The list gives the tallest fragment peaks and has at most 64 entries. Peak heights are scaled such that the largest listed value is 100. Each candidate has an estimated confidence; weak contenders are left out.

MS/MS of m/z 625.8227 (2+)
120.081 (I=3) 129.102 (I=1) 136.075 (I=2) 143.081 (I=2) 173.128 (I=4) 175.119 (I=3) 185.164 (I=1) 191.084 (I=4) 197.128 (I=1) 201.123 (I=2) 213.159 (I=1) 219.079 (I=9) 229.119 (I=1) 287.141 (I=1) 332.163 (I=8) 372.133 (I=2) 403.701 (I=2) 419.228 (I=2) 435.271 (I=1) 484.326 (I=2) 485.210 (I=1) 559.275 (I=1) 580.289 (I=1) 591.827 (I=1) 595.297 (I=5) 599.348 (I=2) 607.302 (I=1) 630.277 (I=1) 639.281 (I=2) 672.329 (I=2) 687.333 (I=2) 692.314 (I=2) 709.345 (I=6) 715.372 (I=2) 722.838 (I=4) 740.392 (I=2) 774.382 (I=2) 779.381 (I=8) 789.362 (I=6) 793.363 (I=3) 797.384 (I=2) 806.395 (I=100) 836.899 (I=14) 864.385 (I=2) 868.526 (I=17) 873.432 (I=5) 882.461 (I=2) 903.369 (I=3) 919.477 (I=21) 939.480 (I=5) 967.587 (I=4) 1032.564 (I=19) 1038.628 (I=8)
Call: SMLLPNC[+57.0215]LFR
How sure: very high
PTMs: carbamidomethylation on C7; Molecular formula: C55H91N15O14S2; Calculated mass: 1249.6311 Da; Bonds covered: 7 of 9; Residues the ladder does not order: S1-M2, L8-F9
Fragment ions:
120.081 (I=3)(imm(F)) 129.102 (I=1)(unknown) 136.075 (I=2)(unknown) 143.081 (I=2)(unknown) 173.128 (I=4)(unknown) 175.119 (I=3)(y(1)) 185.164 (I=1)(unknown) 191.084 (I=4)(a(2)) 197.128 (I=1)(unknown) 201.123 (I=2)(unknown) 213.159 (I=1)(unknown) 219.079 (I=9)(b(2)) 229.119 (I=1)(unknown) 287.141 (I=1)(unknown) 332.163 (I=8)(b(3)) 372.133 (I=2)(internal PNC[+57.0215]) 403.701 (I=2)(y(6)²⁺) 419.228 (I=2)(unknown) 435.271 (I=1)(y(3)) 484.326 (I=2)(unknown) 485.210 (I=1)(unknown) 559.275 (I=1)(unknown) 580.289 (I=1)(unknown) 591.827 (I=1)(unknown) 595.297 (I=5)(y(4)) 599.348 (I=2)(unknown) 607.302 (I=1)(unknown) 630.277 (I=1)(unknown) 639.281 (I=2)(unknown) 672.329 (I=2)(unknown) 687.333 (I=2)(unknown) 692.314 (I=2)(y(5)-NH3) 709.345 (I=6)(y(5)) 715.372 (I=2)(unknown) 722.838 (I=4)(unknown) 740.392 (I=2)(unknown) 774.382 (I=2)(unknown) 779.381 (I=8)(unknown) 789.362 (I=6)(y(6)-NH3) 793.363 (I=3)(unknown) 797.384 (I=2)(unknown) 806.395 (I=100)(y(6)) 836.899 (I=14)(unknown) 864.385 (I=2)(unknown) 868.526 (I=17)(unknown) 873.432 (I=5)(unknown) 882.461 (I=2)(unknown) 903.369 (I=3)(unknown) 919.477 (I=21)(y(7)) 939.480 (I=5)(unknown) 967.587 (I=4)(unknown) 1032.564 (I=19)(y(8)) 1038.628 (I=8)(unknown)

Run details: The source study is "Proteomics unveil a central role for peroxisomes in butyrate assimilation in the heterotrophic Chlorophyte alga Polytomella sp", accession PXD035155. Species sampled: Polytomella sp. SAG 198.80. Experimental condition: strain: SAG 198.80; material: cells; medium: HBP medium with butyrate (1 gC/L); time: exponential growth phase. Protein cleavage by trypsin. Note that the instrument was Q Exactive HF.